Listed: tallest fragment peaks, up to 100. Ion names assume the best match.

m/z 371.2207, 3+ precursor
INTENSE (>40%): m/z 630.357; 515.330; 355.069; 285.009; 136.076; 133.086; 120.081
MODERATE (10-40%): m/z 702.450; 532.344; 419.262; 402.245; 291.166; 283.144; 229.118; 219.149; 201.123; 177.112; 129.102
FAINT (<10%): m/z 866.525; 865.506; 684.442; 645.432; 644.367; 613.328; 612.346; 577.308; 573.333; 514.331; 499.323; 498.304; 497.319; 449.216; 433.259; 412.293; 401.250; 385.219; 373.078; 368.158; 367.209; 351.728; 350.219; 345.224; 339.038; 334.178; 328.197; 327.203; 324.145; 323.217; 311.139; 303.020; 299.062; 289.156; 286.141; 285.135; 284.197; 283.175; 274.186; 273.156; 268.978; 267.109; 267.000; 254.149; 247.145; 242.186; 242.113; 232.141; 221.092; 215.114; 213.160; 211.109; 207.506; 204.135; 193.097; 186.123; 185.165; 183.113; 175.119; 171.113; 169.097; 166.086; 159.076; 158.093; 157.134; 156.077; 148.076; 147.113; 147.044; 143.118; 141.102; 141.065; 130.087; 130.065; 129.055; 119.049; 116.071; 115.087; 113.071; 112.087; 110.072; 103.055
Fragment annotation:
y1 +K: 147.113
y2 +G: 204.135
y3 +S: 291.166
y4 +K: 419.262
y5 +L: 532.344
y6 +I: 645.432
y6²⁺: 323.217
y7 +G: 702.450
y7²⁺: 351.728
y8 +Y: 865.506
y8²⁺: 433.259
b2 +VF: 247.145
y1-H2O: 129.102
y1-NH3: 130.087
y2-H2O: 186.123
y3-H2O: 273.156
y4-H2O: 401.250
y5-H2O: 514.331
y7-H2O: 684.442
b4-H2O: 449.216
b7-H2O²⁺: 402.245
a2: 219.149
int. GIL: 284.197
int. YGI: 334.178
int. FYG: 368.158
int. GILK: 412.293
immonium F: 120.081
immonium Y: 136.076
Top candidate: VFYGILKSGK 0.99
Monoisotopic mass: 1110.6437 Da
Matched intensity: 42%
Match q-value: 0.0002
Residues the ladder does not order: V1-F2

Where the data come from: Protease used: trypsin. The mass spectrometer used was Q Exactive HF, with HCD as the fragmentation method.